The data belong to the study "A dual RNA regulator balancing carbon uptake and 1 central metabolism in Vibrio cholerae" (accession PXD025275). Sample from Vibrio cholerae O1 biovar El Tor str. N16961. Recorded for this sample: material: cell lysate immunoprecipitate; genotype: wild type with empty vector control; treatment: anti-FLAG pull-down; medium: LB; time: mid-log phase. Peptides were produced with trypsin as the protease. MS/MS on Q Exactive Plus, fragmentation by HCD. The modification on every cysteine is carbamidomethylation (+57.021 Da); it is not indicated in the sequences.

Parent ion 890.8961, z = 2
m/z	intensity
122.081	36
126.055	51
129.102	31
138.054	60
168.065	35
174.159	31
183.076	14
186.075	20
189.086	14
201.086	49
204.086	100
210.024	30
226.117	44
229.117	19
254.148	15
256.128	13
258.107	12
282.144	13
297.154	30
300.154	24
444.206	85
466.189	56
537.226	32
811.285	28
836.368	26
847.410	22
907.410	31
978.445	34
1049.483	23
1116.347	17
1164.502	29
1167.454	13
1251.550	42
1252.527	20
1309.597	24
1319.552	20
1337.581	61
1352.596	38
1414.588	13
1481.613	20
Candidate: EAVETSDAAAAEVAPQAE with a sodium ion in place of a proton (+21.982 Da); the site is not settled
Reliability: 90%
Observed mass: 1779.778 Da
Peak labels:
183.076: b2-H2O
201.086: b2
258.107: int(DAA)
282.144: b3-H2O
297.154: int(APQ)
300.154: b3
444.206: y4
836.368: y8
907.410: y9
978.445: y10
1049.483: y11
1164.502: y12
1251.550: y13
1319.552: b14-H2O
1337.581: b14
1352.596: y14
1481.613: y15